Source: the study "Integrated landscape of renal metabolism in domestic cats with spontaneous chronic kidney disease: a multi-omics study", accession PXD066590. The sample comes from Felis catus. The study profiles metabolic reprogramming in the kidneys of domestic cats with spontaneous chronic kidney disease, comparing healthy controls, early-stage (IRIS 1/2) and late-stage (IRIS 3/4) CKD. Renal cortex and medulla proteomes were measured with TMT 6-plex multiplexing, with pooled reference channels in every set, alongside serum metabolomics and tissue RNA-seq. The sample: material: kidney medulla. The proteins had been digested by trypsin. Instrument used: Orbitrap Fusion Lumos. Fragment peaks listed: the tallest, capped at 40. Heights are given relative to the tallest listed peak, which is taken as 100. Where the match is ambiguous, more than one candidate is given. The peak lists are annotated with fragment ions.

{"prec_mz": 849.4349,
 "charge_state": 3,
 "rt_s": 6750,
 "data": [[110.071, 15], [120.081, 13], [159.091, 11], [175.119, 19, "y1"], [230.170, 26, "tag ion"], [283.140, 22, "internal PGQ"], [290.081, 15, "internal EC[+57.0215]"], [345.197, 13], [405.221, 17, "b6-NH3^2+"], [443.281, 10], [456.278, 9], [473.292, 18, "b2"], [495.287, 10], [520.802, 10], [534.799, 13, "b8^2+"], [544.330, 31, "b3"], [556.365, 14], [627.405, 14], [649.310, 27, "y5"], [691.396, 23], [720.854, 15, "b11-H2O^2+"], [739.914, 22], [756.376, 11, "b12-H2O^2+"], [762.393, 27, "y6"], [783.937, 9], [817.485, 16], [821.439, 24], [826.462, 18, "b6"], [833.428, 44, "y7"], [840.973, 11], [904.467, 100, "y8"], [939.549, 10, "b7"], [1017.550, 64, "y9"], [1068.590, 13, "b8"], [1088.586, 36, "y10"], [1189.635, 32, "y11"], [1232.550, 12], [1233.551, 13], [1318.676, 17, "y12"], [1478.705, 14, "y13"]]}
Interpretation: DK[+229.1629]APGQLEC[+57.0215]ETAIAALNSC[+57.0215]LR (prob. 0.99)
Modifications: a TMT 6/10/11-plex tag on K2, carbamidomethylation on C9 and carbamidomethylation on C19
Formula: C103[13C]4H181N30[15N]O36S2
Monoisotopic mass: 2545.2831 Da
Order taken from the database: D1-K2, P4-Q6, N17-L20